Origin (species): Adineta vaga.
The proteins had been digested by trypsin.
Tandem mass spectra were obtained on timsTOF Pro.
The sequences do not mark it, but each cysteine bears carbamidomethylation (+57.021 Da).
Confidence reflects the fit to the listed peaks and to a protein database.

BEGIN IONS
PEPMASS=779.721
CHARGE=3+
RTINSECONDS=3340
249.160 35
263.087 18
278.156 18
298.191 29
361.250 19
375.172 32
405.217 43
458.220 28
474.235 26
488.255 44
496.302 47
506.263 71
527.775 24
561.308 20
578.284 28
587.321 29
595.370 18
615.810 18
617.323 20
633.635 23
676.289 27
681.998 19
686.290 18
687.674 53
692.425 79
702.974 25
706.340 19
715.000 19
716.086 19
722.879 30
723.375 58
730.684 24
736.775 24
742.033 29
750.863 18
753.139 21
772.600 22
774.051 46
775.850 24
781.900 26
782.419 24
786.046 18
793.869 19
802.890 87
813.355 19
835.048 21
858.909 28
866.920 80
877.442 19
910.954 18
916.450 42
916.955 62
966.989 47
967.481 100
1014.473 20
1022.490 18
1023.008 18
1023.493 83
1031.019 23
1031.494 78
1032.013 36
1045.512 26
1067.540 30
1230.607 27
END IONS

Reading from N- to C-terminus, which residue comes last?
The residue is arginine (R).

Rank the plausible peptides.
LYQTVQCTIYCNTPVHLAR (0.99)

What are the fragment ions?
249.160 is a2+, 298.191 is y5++, 375.172 is internal CTI, 405.217 is b3+, 488.255 is b4-H2O+, 496.302 is y4+, 506.263 is b4+, 587.321 is b5-H2O+, 595.370 is y5+, 615.810 is y10++, 687.674 is y17+++, 692.425 is y6+, 722.879 is y12++, 742.033 is y18+++, 774.051 is p-NH3+++, 802.890 is y13++, 866.920 is y14++, 916.450 is y15++, 916.955 is y15++ isotope, 966.989 is y16++, 1022.490 is y17-NH3++, 1031.019 is y17++, 1067.540 is y9+, 1230.607 is y10+